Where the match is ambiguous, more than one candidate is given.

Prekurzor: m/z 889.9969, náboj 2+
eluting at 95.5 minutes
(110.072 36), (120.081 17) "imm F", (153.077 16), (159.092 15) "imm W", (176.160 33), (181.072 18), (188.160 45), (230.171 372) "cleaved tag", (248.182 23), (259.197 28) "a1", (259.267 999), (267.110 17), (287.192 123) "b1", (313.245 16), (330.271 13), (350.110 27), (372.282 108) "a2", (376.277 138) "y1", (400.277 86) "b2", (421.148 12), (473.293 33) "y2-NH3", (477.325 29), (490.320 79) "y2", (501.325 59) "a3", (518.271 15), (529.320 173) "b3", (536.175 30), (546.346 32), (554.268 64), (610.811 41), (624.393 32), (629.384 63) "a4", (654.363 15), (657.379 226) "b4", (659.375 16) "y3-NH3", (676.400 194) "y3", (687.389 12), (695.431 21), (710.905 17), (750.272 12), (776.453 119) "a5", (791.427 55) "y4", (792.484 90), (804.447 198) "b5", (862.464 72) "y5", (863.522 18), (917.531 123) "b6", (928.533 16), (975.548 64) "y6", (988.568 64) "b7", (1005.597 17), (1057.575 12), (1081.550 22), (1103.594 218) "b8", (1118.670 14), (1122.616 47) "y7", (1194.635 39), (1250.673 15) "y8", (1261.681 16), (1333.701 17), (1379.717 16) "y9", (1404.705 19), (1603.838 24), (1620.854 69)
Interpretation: [TMT6plex]-GIEQFLADWNK[TMT6plex]
Reliability: 99%
Close rivals: none
Molecular formula: C77[13C]8H129N17[15N]2O22; Calculated mass: 1777.9769 Da; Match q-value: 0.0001; Observed mass: 1777.979 Da; Residues the ladder does not order: none

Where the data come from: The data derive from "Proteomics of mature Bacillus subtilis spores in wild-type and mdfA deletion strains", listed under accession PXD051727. The sample was taken from Bacillus subtilis PY79. The sample: strain: PY79; material: mature spores; extract: high pH reversed-phase peptide fraction; fraction: 6. Protease: trypsin. Spectrometer: Orbitrap Fusion.